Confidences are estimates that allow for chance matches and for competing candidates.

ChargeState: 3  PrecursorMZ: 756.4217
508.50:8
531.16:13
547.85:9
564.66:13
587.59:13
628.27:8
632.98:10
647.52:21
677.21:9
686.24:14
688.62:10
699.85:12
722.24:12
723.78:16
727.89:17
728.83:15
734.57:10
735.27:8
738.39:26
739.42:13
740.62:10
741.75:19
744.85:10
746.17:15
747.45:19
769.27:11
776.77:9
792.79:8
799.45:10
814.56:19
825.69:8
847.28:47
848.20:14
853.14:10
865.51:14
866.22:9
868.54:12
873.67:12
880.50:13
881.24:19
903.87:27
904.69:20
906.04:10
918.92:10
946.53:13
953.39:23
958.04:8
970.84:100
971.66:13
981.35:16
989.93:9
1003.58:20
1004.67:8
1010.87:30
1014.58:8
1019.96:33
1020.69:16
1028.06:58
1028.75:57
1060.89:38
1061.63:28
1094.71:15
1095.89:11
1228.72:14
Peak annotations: y4 (508.50); y8 (946.53); y9 (1003.58); y10(2+) (531.16); y11(2+) (587.59); y18(2+) (970.84); y19(2+) (1020.69); b8 (868.54); b10 (1094.71); b10(2+) (547.85); b12(2+) (632.98); b17(2+) (880.50); b20(2+) or y10 (1060.89); b10 M+1 (1095.89)
Leading candidate: NLVNIADKIIIGGGM[Oxidation]AYTFLK
Confidence in the match: 0.99
Next best: none
Modified residues: oxidation on M15
Theoretical neutral mass: 2266.2395 Da
Explained intensity: 26%
Bonds covered: 8 of 20
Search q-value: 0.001
Protein: Phosphoglycerate kinase (pgk, A6QF82)
Protein positions: 212-232
Protein's organism: Staphylococcus aureus
Neutral mass: 2266.243 Da
Order not fixed by the main ion series: N1-L2, N4-K8, G14-Y17, T18-K21

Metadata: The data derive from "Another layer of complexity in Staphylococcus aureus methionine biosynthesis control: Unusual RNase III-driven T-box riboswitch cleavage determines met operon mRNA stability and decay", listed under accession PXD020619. Species: Staphylococcus aureus subsp. aureus str. Newman. Recorded for this sample: strain: Newman; material: cells; medium: chemically defined medium without methionine; treatment: methionine addition after methionine deprivation; dose: 10 mM methionine; time: 60 min after methionine addition; method: Orbitrap Elite, label-free. Protease used: trypsin. Method used for fragmentation: CID. Fragment m/z values are accurate only to about 0.5.